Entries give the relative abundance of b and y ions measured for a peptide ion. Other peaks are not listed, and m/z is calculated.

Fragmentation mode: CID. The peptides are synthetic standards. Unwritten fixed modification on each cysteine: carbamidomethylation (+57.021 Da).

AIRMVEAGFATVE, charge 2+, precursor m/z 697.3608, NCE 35
247.129	16	y2+
341.230	11	b3+
348.177	16	y3+
419.214	26	y4+
472.270	11	b4+
488.258	11	b9++
523.776	37	b10++
566.282	26	y5+
571.338	42	b5+
574.300	100	b11++
605.300	16	y11++
623.304	79	y6+
661.842	26	y12++
771.418	37	b7+
823.383	26	y8+
828.440	21	b8+
975.508	58	b9+
1046.545	63	b10+
1053.492	11	y10+
1147.593	58	b11+
1246.661	11	b12+

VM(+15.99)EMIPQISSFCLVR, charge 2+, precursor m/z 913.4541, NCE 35
376.154	3	b3+
507.194	7	b4+
547.302	2	y4+
603.819	2	y10++
620.278	23	b5+
694.370	2	y5+
781.403	4	y6+
790.402	1	y13++
845.390	2	b7+
868.435	12	y7+
958.474	7	b8+
981.519	2	y8+
1045.506	2	b9+
1109.577	1	y9+
1206.630	100	y10+
1279.606	1	b11+
1319.714	5	y11+
1450.755	1	y12+
1579.797	2	y13+
1651.789	2	b14+

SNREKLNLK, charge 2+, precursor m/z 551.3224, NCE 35
202.082	4	b2+
244.117	4	b4++
260.197	9	y2+
358.183	11	b3+
364.706	2	b6++
374.240	11	y3+
421.728	9	b7++
450.785	4	y7++
478.270	47	b8++
487.226	100	b4+
507.806	7	y8++
615.321	20	b5+
728.405	20	b6+
744.461	4	y6+
842.448	24	b7+
900.562	2	y7+
955.532	33	b8+

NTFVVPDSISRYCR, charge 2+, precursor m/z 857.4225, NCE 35
335.150	5	y2+
363.166	30	b3+
462.235	29	b4+
471.235	100	y7++
498.213	10	y3+
561.303	12	b5+
577.275	25	y9++
626.809	9	y10++
654.314	2	y4+
676.343	10	y11++
741.346	5	y5+
749.877	16	y12++
773.383	4	b7+
800.401	9	y13++
941.462	79	y7+
1056.489	3	y8+
1153.542	28	y9+
1216.632	6	b11+
1252.610	6	y10+
1351.679	3	y11+
1379.695	2	b12+
1539.726	8	b13+

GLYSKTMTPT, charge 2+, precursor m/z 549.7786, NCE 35
171.113	6	b2+
217.118	53	y2+
318.166	43	y3+
334.176	8	b3+
383.194	1	y7++
421.208	10	b4+
441.723	3	b8++
449.206	4	y4+
464.726	50	y8++
490.250	100	b9++
521.268	14	y9++
650.351	3	b6+
678.349	9	y6+
765.381	27	y7+
781.391	40	b7+
882.439	78	b8+
928.444	25	y8+
979.492	5	b9+